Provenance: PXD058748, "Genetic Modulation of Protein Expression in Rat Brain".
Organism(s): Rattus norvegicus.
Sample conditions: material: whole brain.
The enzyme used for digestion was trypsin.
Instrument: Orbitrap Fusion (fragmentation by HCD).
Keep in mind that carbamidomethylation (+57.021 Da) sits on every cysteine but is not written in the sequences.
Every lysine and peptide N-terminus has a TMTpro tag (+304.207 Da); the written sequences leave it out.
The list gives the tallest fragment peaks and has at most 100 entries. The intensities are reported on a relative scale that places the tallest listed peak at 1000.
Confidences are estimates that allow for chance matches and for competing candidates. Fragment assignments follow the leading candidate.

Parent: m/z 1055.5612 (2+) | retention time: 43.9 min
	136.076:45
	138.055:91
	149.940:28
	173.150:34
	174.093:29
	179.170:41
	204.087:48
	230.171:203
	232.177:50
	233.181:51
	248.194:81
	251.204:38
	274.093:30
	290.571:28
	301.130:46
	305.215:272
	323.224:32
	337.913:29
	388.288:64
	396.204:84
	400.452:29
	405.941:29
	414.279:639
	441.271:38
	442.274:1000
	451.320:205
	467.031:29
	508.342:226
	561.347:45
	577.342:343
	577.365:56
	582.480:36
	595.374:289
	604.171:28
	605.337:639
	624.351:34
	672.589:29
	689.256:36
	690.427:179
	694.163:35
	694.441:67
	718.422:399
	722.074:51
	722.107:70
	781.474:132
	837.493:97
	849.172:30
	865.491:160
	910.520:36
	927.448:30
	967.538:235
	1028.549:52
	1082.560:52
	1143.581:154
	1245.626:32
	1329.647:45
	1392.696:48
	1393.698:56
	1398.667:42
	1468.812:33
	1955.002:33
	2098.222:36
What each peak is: 451.32 [y1 +K]; 508.34 [y2 +G]; 595.37 [y3 +S]; 694.44 [y4 +V]; 781.47 [y5 +S]; 910.52 [y6 +E]; 967.54 [y7 +G]; 1082.56 [y8 +D]; 1245.63 [y9 +Y]; 1392.70 [y10 +F]; 442.27 [b1 +H]; 605.34 [b2 +Y]; 718.42 [b3 +L]; 865.49 [b4 +F]; 1028.55 [b5 +Y]; 1143.58 [b6 +D]; 1329.65 [b8 +GE]; 577.37 [y3-18]; 1398.67 [b9-18]; 414.28 [a1]; 577.34 [a2]; 690.43 [a3]; 837.49 [a4]; 136.08 [Imm-Y]; 305.22 [cleaved tag]; 1393.70 [y10 isotope]
Suggested sequence: HYLFYDGESVSGK
Chance of being right: 99%
Modifications: only the fixed ones | Precursor mass error: +2.4 ppm | Source protein: Vacuolar protein sorting-associated protein 26A (Vps26a, Q6AY86) | Location: 39-51 | Protein's organism: Rattus norvegicus | Observed mass: 2109.108 Da | Residues the ladder does not order: none